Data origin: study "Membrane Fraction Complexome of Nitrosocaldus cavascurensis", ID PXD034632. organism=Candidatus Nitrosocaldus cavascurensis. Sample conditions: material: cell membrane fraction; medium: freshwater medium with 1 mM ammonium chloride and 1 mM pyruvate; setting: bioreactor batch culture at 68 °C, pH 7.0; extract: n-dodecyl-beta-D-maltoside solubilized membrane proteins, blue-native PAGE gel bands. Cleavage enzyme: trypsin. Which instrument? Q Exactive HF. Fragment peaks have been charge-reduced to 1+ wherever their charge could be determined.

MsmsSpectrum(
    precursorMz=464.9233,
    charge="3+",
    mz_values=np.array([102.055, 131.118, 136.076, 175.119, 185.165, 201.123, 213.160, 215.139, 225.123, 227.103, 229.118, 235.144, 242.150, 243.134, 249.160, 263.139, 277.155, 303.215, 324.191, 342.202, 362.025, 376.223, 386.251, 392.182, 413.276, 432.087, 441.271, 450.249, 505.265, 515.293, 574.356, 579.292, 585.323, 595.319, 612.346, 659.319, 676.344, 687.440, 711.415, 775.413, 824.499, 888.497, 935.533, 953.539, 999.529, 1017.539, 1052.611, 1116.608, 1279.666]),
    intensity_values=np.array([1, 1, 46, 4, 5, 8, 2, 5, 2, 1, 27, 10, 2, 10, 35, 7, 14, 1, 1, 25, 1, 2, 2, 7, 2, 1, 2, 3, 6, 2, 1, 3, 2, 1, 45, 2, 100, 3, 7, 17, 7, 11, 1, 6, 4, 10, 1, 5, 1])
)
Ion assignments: immonium E at 102.055, immonium Y at 136.076, y1 at 175.119, internal LV-CO at 185.165, internal VE-CO at 201.123, internal LV at 213.160, internal EL-CO at 215.139, internal EL-H2O at 225.123, internal PE at 227.103, internal VE at 229.118, internal YV-CO at 235.144, internal EL at 243.134, a2 at 249.160, internal YV at 263.139, b2 at 277.155, y2 at 303.215, internal VEL-H2O at 324.191, internal VEL at 342.202, b3 at 376.223, y3-CH4SO at 386.251, internal YVE at 392.182, internal VELV at 441.271, y3 at 450.249, b4 at 505.265, y4-CH4SO at 515.293, y4 at 579.292, y5-CH4SO at 612.346, y5-NH3 at 659.319, y5 at 676.344, y6-CH4SO at 711.415, y6 at 775.413, y7-CH4SO at 824.499, y7 at 888.497, y8-CH4SO at 953.539, y8-H2O at 999.529, y8 at 1017.539, y9-CH4SO at 1052.611, y9 at 1116.608, y10 at 1279.666
Potential peptides: {"LYVELVPEM(ox)KR": "99%"}
Modified residues: oxidation on M9
Theoretical neutral mass: 1391.7483 Da